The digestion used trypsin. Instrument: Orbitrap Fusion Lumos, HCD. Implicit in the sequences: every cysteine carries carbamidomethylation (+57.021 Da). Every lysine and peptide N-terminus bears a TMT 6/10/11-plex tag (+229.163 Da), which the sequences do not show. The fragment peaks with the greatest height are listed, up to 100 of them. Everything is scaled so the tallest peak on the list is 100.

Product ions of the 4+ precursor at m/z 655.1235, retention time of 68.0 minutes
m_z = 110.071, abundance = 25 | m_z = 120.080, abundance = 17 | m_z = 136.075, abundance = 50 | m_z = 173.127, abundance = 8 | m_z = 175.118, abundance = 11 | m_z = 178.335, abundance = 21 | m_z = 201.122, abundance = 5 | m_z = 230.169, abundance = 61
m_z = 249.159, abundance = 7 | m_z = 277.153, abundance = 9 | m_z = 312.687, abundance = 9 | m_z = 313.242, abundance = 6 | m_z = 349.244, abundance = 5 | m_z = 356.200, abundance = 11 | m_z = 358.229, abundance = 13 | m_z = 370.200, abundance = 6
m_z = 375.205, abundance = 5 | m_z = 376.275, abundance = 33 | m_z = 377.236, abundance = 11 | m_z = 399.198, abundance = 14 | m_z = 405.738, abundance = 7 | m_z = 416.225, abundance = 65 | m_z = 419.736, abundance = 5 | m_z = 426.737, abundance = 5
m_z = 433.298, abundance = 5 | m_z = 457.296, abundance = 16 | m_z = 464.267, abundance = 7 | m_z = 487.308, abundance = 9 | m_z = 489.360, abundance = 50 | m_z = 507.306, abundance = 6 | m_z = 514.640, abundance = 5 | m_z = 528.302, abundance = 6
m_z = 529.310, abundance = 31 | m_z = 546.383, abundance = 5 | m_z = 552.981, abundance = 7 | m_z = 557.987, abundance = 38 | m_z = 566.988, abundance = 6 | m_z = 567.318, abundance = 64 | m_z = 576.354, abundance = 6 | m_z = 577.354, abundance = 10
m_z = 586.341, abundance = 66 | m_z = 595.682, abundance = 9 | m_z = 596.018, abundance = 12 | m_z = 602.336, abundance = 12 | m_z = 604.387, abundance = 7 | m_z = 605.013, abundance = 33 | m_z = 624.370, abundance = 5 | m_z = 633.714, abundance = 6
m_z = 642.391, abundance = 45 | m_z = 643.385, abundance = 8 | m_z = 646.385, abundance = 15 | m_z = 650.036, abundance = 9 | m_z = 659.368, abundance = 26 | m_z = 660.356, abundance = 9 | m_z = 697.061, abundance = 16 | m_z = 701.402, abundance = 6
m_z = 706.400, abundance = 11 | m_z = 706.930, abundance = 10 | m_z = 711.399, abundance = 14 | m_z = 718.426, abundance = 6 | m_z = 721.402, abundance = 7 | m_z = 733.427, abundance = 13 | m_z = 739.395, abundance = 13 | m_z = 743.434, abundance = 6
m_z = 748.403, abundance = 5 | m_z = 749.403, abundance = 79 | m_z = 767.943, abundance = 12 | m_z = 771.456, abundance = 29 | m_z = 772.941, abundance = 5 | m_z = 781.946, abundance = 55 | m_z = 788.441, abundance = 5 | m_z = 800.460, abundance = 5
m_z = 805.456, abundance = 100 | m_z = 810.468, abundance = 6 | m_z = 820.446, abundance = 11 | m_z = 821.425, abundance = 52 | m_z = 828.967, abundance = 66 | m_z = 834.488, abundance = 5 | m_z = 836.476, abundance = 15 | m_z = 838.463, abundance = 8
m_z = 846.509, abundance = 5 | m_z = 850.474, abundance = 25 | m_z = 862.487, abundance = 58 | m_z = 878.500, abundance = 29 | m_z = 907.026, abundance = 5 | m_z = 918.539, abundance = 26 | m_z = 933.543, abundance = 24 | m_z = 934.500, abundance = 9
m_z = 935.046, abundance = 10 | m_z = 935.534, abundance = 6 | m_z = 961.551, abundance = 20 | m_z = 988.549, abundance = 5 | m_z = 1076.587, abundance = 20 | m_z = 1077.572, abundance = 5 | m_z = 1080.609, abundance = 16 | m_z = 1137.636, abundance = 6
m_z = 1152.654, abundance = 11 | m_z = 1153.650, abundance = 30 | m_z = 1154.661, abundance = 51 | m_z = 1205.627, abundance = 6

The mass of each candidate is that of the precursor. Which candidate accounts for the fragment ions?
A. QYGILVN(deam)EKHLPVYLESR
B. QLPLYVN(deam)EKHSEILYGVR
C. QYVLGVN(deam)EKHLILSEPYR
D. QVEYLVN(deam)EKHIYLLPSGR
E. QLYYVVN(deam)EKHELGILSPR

D, namely QVEYLVN(deam)EKHIYLLPSGR. Series b and y, matched ions: 3 for A, 2 for B, 2 for C, 30 for D and 5 for E.

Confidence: confident, 99%
Assigned peaks:
ion	m/z
y_7	805.456
b_4	749.403
b_3	586.341
y_12^2+	828.967
y_4	416.225
b_10^3+	567.318
whole tag	230.169
b_5	862.487
b_9^2+	781.946
Y immonium	136.075
y_6	642.391
b_11^3+	605.013
y_5	529.310
y_13^2+	878.500
y_11^2+	771.456
y_8	918.539
b_12^3+	659.368
H immonium	110.071
b_10^2+	850.474
b_6	961.551
b_7	1076.587
b_13^3+	697.061
b_2	457.296
y_4-NH3	399.198
b_1	358.229
int(N(deam)EKH)	739.395
int(N(deam)EK)	602.336
y_12-NH3^2+	820.446
y_1	175.118
y_14^2+	935.046
y_10^2+	706.930
int(EK)	487.308
int(YL)	277.153
y_12^3+	552.981
int(YL-CO)	249.159
b_8	1205.627
int(VN(deam)EK)	701.402
y_9^2+	528.302
a_5	834.488
b_9-H2O^2+	772.941
b_12^2+	988.549
y_11^3+	514.640
int(EKH)	624.370
b_11^2+	907.026